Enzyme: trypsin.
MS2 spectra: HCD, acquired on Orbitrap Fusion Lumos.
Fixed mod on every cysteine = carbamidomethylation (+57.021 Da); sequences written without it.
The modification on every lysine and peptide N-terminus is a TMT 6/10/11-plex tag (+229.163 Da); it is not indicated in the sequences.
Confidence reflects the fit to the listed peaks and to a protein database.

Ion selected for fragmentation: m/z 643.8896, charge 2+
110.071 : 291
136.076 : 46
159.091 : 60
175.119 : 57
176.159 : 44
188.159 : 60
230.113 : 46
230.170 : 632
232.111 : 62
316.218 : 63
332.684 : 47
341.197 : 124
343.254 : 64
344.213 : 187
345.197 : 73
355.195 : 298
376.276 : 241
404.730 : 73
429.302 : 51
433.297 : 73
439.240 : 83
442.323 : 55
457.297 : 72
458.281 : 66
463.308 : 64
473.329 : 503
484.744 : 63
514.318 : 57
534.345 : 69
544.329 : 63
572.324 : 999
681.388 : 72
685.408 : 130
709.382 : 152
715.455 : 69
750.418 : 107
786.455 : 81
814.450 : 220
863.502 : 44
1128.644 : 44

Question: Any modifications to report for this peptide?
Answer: None to report.

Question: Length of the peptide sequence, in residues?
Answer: 7 residues long.

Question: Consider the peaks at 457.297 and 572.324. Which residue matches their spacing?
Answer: The observed gap, 115.027, agrees with the residue mass of aspartate (D), 115.027.

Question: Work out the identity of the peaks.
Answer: 572.324 is b3, 230.170 is cleaved tag, 473.329 is y2, 376.276 is y1, 814.450 is b5, 344.213 is b1, 685.408 is b4, 786.455 is a5, 457.297 is b2, 715.455 is y4, 316.218 is a1, 544.329 is a3, 429.302 is a2

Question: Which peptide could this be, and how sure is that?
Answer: NLDLEPK (0.99)
Likely interfering peptide: DLNHVCVISETGK, 3+, precursor 644.02. Ions: 433.297 is y2, 458.281 is b2, 534.345 is y3, 709.382 is b4, 750.418 is y5, 863.502 is y6